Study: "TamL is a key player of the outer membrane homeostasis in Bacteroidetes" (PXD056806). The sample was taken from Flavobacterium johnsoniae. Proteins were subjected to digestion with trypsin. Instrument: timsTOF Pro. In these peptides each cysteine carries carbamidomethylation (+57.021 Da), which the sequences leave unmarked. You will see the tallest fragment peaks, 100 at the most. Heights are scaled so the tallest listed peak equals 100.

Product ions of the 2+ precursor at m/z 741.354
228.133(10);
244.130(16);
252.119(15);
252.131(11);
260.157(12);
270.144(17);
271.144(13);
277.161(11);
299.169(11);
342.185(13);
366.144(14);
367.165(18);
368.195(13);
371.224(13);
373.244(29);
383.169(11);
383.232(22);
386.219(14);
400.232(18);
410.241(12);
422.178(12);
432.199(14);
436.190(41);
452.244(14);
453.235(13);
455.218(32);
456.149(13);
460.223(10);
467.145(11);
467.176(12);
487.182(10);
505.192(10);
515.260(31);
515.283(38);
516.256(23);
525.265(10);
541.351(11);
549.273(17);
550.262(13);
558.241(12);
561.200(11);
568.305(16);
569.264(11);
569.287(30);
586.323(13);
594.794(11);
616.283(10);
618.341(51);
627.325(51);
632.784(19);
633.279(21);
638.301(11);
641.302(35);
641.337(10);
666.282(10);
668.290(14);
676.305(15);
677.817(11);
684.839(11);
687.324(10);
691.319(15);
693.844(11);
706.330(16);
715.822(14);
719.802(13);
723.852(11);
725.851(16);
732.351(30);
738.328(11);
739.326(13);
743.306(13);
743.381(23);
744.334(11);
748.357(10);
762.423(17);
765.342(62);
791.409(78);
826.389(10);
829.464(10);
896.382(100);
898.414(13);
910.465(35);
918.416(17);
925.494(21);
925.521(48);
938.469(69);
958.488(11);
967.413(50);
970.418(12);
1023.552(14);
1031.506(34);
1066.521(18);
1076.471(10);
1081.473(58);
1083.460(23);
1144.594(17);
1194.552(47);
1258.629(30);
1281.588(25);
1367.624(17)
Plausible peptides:
1. ISSINAMSELCEK	99%
PTMs: only the fixed ones
Molecular formula: C60H104N16O23S2
Intensity explained: 32%
Bond coverage: 8 of 12
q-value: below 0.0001
Annotation:
| m/z | ion |
|---|---|
| 436.19 | y3 |
| 549.27 | y4 |
| 765.34 | y6 |
| 383.17 | y6++ |
| 896.38 | y7 |
| 967.41 | y8 |
| 1081.47 | y9 |
| 1194.55 | y10 |
| 1281.59 | y11 |
| 641.30 | y11++ |
| 515.28 | b5 |
| 586.32 | b6 |
| 632.78 | y11-NH3++ |
| 676.31 | y12-NH3++ |
| 270.14 | b3-H2O |
| 383.23 | b4-H2O |
| 568.31 | b6-H2O |
| 569.29 | b6-NH3 |
| 260.16 | a3 |
| 732.35 | parent-H2O++ |
Another precursor seems to contribute: IDGEQFYLDQPR/2 at m/z 740.86, with y3 400.23, y4 515.26, y6 791.41, y11 1367.62